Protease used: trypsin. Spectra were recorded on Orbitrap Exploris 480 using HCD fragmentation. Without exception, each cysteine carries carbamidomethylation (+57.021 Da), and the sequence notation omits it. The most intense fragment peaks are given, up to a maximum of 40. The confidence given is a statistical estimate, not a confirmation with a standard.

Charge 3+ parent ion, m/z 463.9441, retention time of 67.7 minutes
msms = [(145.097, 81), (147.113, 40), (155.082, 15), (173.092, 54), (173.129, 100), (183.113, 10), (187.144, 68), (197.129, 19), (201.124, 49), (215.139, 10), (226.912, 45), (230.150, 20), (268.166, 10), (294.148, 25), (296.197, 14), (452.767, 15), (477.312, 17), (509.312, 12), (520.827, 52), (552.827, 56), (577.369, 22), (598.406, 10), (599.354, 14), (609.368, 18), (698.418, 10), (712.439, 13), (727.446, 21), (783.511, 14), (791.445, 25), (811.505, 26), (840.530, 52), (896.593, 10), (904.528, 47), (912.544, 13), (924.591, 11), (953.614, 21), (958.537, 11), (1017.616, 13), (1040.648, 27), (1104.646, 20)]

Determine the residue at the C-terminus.
Lysine, written K.

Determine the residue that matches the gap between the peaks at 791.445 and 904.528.
gap=113.083; residue=leucine or isoleucine (L/I); residue mass=113.084

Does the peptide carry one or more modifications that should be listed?
Yes: oxidation on M11.

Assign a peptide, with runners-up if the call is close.
ATLSLLERVLM[Oxidation]K
Assignment confidence: 99%

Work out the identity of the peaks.
145.097 a2+
147.113 y1+
155.082 b2-H2O+
173.092 b2+
230.150 y2-CH4SO+
268.166 b3-H2O+
294.148 y2+
452.767 y7++
477.312 y8-CH4SO++
509.312 y8++
520.827 y9-CH4SO++
552.827 y9++
577.369 y10-CH4SO++
598.406 y5-CH4SO+
609.368 y10++
727.446 y6-CH4SO+
791.445 y6+
840.530 y7-CH4SO+
904.528 y7+
953.614 y8-CH4SO+
1017.616 y8+
1040.648 y9-CH4SO+
1104.646 y9+

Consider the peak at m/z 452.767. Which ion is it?
The peak at m/z 452.767 belongs to y7++, i.e. the last 7 residues (LERVLMK), charge 2+.

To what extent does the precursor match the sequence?
The calculated m/z equals 463.9427; accordingly, the error equals +3.1 ppm.